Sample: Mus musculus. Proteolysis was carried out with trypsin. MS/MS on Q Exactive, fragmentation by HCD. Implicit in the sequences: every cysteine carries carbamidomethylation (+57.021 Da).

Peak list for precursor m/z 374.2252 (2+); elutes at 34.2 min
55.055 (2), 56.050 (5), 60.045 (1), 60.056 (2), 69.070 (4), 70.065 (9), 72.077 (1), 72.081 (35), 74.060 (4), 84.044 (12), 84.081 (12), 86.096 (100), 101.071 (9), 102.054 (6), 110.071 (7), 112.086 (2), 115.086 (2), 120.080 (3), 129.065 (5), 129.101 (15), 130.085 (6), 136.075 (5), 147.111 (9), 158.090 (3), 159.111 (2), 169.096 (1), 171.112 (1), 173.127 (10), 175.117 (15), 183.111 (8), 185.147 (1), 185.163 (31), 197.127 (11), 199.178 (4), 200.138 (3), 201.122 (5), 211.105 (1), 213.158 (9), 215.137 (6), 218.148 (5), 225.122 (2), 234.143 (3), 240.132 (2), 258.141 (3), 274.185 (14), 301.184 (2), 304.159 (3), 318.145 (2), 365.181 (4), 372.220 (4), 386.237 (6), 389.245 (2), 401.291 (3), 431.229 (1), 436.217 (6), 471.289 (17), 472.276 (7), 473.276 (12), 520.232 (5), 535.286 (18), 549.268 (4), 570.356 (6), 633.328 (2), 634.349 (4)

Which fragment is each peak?
y(1) at 147.111; y(2) at 218.148; y(3) at 365.181; y(4) at 436.217; y(5) at 535.286; y(6) at 634.349; b(2) at 213.158; y(1)-18 at 129.101; y(1)-17 at 130.085; y(2)-18 at 200.138; y(2)-17 at 201.122; y(3)-64 at 301.184; y(4)-64 at 372.220; y(5)-64 at 471.289; y(6)-64 at 570.356; a(2) at 185.163; internal-VA at 171.112; internal-VAM[+15.9949] at 318.145; immonium V at 72.081; immonium K-17 at 84.081; immonium L/I at 86.096

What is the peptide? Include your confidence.
IVVAM[+15.9949]AK
Confidence in the match: confident, 99%

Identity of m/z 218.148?
The ion y(2) accounts for m/z 218.148: the last 2 residues (AK), charge 1+.

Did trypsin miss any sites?
None were missed.

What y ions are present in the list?
y1, y2, y3, y4, y5 and y6.